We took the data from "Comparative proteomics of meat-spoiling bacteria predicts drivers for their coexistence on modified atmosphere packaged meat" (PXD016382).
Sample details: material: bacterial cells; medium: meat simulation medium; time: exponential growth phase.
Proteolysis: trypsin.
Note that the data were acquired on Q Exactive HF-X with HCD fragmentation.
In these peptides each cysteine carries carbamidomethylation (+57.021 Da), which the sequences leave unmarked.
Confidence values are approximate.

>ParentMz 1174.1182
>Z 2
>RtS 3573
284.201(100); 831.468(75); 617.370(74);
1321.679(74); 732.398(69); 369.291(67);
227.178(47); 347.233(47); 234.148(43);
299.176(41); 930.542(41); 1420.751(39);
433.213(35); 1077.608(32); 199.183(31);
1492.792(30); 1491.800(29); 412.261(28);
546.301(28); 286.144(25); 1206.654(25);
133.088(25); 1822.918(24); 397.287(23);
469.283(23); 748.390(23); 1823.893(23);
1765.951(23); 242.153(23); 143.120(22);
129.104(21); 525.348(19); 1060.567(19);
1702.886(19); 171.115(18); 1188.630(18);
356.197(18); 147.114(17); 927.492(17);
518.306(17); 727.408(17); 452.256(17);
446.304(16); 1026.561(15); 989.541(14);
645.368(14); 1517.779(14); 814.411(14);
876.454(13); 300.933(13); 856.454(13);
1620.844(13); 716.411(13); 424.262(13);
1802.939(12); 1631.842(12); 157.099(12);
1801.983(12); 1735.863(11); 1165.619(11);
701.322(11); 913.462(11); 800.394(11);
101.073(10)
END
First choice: GVEFIVANTDIQALQSSNAEIK [strong]
Mods: none | Calculated monoisotopic mass: 2346.2067 Da | Share of listed intensity explained: 25% | Backbone bonds with an ion: 13 of 21 | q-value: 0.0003 | Observed mass: 2346.222 Da | Stretches of unproven order: G1-V2, T9-I11, S16-I21
Labelled peaks: {"imm Q": 101.073, "a2": 129.104, "y1": 147.114, "b2": 157.099, "b3": 286.144, "b4": 433.213, "a5": 518.306, "b5": 546.301, "a6": 617.370, "b6": 645.368, "b7": 716.411, "y7": 748.390, "y8": 876.454, "y9": 989.541, "y10": 1060.567, "prec-17(2+)": 1165.619, "y11": 1188.630, "y14": 1517.779, "y15": 1631.842, "y16": 1702.886, "y17": 1801.983}